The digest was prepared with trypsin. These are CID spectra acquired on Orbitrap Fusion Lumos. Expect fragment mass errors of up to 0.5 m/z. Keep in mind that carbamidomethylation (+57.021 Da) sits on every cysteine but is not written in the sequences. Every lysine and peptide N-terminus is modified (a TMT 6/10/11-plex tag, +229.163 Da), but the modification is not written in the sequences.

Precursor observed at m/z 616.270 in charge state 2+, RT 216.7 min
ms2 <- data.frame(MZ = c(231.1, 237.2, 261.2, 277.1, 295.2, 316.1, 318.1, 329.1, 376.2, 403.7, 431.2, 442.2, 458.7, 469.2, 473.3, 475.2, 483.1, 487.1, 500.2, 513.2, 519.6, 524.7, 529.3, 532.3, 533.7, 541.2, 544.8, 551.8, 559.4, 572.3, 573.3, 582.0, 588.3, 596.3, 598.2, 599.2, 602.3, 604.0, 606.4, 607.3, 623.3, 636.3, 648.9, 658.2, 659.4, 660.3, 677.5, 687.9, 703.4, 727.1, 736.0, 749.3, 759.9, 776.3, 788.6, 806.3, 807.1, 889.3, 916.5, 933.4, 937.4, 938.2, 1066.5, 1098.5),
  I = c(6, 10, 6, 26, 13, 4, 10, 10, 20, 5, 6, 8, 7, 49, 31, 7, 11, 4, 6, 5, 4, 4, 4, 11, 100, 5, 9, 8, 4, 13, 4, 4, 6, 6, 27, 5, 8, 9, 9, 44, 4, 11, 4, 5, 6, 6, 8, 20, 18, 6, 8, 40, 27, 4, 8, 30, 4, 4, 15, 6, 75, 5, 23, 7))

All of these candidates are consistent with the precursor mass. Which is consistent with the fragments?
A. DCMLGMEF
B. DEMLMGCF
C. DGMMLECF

A = DCMLGMEF. Totals of matched b and y ions: 9 for A, 1 for B and 2 for C.

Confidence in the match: 99%
Labelled peaks:
937.4  b6
607.3  precursor-H2O^2
749.3  b4
806.3  b5
277.1  y2-H2O
1066.5  b7
295.2  y2
636.3  b3
483.1  y4
596.3  y5
938.2  b6 iso1
807.1  b5 iso1
487.1  b2-H2O